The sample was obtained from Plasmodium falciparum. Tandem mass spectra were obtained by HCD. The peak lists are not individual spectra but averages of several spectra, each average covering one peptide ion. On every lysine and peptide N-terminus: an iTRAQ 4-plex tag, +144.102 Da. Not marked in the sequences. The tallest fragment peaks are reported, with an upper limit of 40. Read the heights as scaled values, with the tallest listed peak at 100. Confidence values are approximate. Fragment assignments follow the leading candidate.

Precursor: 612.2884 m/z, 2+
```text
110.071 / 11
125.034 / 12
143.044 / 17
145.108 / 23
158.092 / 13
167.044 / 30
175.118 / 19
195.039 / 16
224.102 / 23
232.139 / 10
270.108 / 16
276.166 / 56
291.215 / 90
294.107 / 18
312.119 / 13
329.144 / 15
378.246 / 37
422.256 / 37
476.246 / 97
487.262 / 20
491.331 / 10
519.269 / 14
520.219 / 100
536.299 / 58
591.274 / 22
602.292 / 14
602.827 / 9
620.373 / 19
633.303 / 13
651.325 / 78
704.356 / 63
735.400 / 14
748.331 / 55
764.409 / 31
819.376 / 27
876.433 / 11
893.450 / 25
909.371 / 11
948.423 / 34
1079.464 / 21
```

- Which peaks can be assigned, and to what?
  145.108 cleaved tag | 158.092 y1-NH3 | 175.118 y1 | 276.166 y2 | 476.246 y4 | 520.219 b3 | 591.274 y5 | 633.303 b4 | 704.356 y6 | 748.331 b5

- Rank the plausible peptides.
  MEDLDAETR (confidence 99%)

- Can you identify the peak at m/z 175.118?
  Ion: y1. m/z: 175.118. Corresponds to the last residue (R), charge 1+.

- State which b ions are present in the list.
  b3, b4 and b5.